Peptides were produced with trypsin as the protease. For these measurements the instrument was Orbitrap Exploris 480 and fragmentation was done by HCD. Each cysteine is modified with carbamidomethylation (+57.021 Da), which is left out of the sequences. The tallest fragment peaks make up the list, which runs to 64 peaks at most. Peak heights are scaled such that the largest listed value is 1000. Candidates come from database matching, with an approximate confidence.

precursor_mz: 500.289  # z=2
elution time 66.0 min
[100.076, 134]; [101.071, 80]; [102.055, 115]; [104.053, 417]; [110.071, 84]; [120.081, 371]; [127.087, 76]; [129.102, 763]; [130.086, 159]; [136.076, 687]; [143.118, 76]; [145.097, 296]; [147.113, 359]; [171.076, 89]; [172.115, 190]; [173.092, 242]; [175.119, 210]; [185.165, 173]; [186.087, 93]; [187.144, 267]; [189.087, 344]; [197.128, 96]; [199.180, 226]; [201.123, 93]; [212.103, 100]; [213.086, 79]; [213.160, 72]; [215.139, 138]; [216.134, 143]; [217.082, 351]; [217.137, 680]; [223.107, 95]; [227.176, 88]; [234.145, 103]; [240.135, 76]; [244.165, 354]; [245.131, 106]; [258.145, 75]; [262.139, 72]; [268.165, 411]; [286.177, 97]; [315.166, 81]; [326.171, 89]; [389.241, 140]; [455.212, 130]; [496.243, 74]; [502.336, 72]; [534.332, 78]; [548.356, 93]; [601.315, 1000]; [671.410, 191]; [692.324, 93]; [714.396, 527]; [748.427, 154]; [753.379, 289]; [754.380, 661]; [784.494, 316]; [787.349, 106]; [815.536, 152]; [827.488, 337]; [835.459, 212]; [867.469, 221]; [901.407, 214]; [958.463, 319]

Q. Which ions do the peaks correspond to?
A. y1 +K 147.11, y3 +LE 389.24, y5 +PD 601.32, y6 +L 714.40, y7 +I 827.49, b2 +AT 173.09, b3 +I 286.18, y1-H2O 129.10, y1-NH3 130.09, y2-H2O 258.15, b3-H2O 268.17, b8-H2O 835.46, a2 145.10, internal-LPD 326.17, internal-PDLE 455.21, imm(E) 102.06

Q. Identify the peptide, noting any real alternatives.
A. ATILPDLEK, near certain